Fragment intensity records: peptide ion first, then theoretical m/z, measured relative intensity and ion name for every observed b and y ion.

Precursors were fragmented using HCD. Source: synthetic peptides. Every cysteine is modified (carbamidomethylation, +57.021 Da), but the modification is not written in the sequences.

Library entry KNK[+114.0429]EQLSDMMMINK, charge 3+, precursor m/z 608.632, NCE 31
- 969.420 (100.0) <y8>
- 882.388 (77.0) <y7>
- 261.156 (76.0) <y2>
- 636.321 (68.0) <y5>
- 505.280 (57.0) <y4>
- 742.384 (53.0) <b5>
- 529.267 (43.0) <b8^2>
- 767.361 (43.0) <y6>
- 374.240 (42.0) <y3>
- 147.113 (28.0) <y1>
- 371.696 (26.0) <b5^2>
- 428.238 (24.0) <b6^2>
- 594.788 (21.0) <b9^2>
- 614.326 (21.0) <b4>
- 1082.504 (21.0) <y9>
- 660.308 (15.0) <b10^2>
- 243.145 (14.0) <b2>
- 471.754 (14.0) <b7^2>
- 1057.527 (12.0) <b8>
- 725.828 (11.0) <b11^2>
- 791.375 (11.0) <y12^2>
- 485.283 (7.0) <b3>
- 782.370 (6.0) <b12^2>
- 1188.568 (4.0) <b9>

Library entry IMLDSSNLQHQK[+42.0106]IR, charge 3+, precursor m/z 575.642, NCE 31
- 740.897 (100.0) <y12^2>
- 684.355 (50.0) <y11^2>
- 626.841 (44.0) <y10^2>
- 806.417 (37.0) <y13^2>
- 723.426 (35.0) <y5>
- 851.485 (25.0) <y6>
- 245.132 (23.0) <b2>
- 586.367 (16.0) <y4>
- 583.325 (10.0) <y9^2>
- 458.309 (9.0) <y3>
- 964.569 (9.0) <y7>
- 175.119 (8.0) <y1>
- 539.809 (6.0) <y8^2>
- 1078.612 (6.0) <y8>
- 288.203 (5.0) <y2>
- 482.788 (3.0) <y7^2>
- 1165.644 (3.0) <y9>
- 1252.676 (3.0) <y10>
- 1367.703 (3.0) <y11>
- 362.217 (2.0) <y5^2>
- 426.246 (1.0) <y6^2>

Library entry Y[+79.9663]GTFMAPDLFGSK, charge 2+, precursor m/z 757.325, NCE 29
- 763.398 (100.0) <y7>
- 834.436 (86.0) <y8>
- 965.476 (63.0) <y9>
- 402.106 (36.0) <b3>
- 1112.544 (32.0) <y10>
- 438.235 (16.0) <y4>
- 291.166 (13.0) <y3>
- 301.058 (12.0) <b2>
- 551.319 (11.0) <y5>
- 147.113 (8.0) <y1>
- 549.174 (6.0) <b4>
- 680.215 (5.0) <b5>
- 666.346 (4.0) <y6>
- 1270.614 (4.0) <y12>
- 234.145 (2.0) <y2>

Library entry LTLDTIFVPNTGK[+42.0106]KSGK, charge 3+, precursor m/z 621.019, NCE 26
- 823.959 (100.0) <y15^2>
- 958.532 (85.0) <y9>
- 767.417 (65.0) <y14^2>
- 479.769 (64.0) <y9^2>
- 602.838 (55.0) <y11^2>
- 215.139 (40.0) <b2>
- 709.904 (38.0) <y13^2>
- 874.483 (37.0) <y16^2>
- 659.380 (30.0) <y12^2>
- 529.304 (19.0) <y10^2>
- 443.250 (12.0) <b4>
- 1204.668 (12.0) <y11>
- 1057.600 (10.0) <y10>
- 544.298 (6.0) <b5>
- 861.479 (4.0) <y8>
- 646.388 (3.0) <y6>
- 657.382 (3.0) <b6>
- 747.436 (3.0) <y7>
- 291.166 (2.0) <y3>
- 804.450 (2.0) <b7>

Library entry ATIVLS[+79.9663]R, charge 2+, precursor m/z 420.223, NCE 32
- 173.092 (100.0) <b2>
- 175.119 (83.0) <y1>
- 554.270 (48.0) <y4>
- 667.354 (20.0) <y5>
- 286.176 (9.0) <b3>
- 342.117 (9.0) <y2>
- 455.201 (8.0) <y3>
- 277.639 (4.0) <y4^2>